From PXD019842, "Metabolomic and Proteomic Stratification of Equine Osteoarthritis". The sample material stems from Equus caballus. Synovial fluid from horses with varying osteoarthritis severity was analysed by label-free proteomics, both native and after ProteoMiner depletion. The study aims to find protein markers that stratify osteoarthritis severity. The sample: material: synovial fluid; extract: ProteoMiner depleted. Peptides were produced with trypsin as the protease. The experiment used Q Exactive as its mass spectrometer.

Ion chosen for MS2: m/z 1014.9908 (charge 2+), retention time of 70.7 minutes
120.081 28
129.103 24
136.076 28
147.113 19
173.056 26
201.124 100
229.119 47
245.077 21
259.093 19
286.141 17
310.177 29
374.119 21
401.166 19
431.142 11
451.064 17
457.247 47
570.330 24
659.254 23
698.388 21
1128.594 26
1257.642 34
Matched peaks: 147.113: y1 | 310.177: y2 | 457.247: y3 | 570.330: y4 | 698.388: y5 | 1128.594: y9 | 1257.642: y10 | 229.119: b2 | 286.141: b3 | 401.166: b4 | 659.254: b6 | 129.103: y1-H2O | 201.124: a2 | 173.056: int. GD | 245.077: int. DE | 259.093: int. EE | 374.119: int. DEE | 431.142: int. GDEE | 120.081: F immonium | 136.076: Y immonium
Best match: DLGDEEIETSEIQIFYK
Conf.: 0.99
Alternatives: none close
Modified residues: none
Chemical formula: C90H137N19O34
Calculated monoisotopic mass: 2027.9575 Da
Intensity explained: 97%
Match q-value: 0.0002
Taxon: Equus caballus
Precursor neutral mass: 2027.967 Da
Residues whose order the peaks leave open: D1-L2, T9-I12